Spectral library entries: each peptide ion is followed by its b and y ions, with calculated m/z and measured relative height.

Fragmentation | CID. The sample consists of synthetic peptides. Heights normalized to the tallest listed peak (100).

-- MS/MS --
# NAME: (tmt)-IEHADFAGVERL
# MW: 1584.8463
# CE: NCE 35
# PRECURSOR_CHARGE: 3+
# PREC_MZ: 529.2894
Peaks
288.20 5 (y2+)
305.18 67 (b3++)
340.70 26 (b4++)
343.25 2 (b1+)
396.22 3 (y7++)
398.21 100 (b5++)
417.25 12 (y3+)
471.75 46 (b6++)
472.30 90 (b2+)
489.26 2 (y9++)
507.27 47 (b7++)
516.31 9 (y4+)
535.78 8 (b8++)
557.79 2 (y10++)
573.34 85 (y5+)
585.31 8 (b9++)
609.36 21 (b3+)
644.37 48 (y6+)
649.83 6 (b10++)
680.39 2 (b4+)
727.88 1 (b11++)
791.44 28 (y7+)
795.42 4 (b5+)
906.47 20 (y8+)
977.51 6 (y9+)

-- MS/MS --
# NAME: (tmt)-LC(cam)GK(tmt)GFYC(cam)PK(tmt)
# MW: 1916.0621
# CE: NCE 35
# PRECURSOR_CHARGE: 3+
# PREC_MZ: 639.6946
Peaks
188.64 2 (y1++)
237.17 2 (y2++)
317.18 3 (y3++)
343.25 17 (b1+)
376.28 17 (y1+)
459.29 22 (b4++)
472.25 4 (y5++)
473.33 86 (y2+)
487.80 16 (b5++)
503.28 11 (b2+)
560.31 7 (b3+)
561.33 44 (b6++)
633.36 17 (y3+)
642.86 8 (b7++)
679.39 3 (y7++)
707.90 25 (y8++)
722.88 80 (b8++)
771.40 2 (b9++)
787.91 100 (y9++)
796.42 23 (y4+)
917.56 2 (b4+)
943.49 5 (y5+)
974.59 2 (b5+)
1000.51 10 (y6+)
1121.65 3 (b6+)
1284.72 3 (b7+)
1444.75 3 (b8+)

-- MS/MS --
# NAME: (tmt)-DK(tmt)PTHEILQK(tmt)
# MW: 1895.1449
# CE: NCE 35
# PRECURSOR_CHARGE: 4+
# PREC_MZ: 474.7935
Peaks
252.67 3 (y2++)
309.21 9 (y3++)
345.20 3 (b1+)
346.54 9 (b5+++)
365.75 2 (y4++)
376.28 22 (y1+)
389.56 89 (b6+++)
427.25 100 (b7+++)
430.28 3 (y5++)
450.78 4 (b4++)
464.95 39 (b8+++)
498.81 3 (y6++)
504.33 39 (y2+)
507.63 19 (b9+++)
519.31 26 (b5++)
583.83 25 (b6++)
617.42 28 (y3+)
640.37 16 (b7++)
696.92 7 (b8++)
730.50 3 (y4+)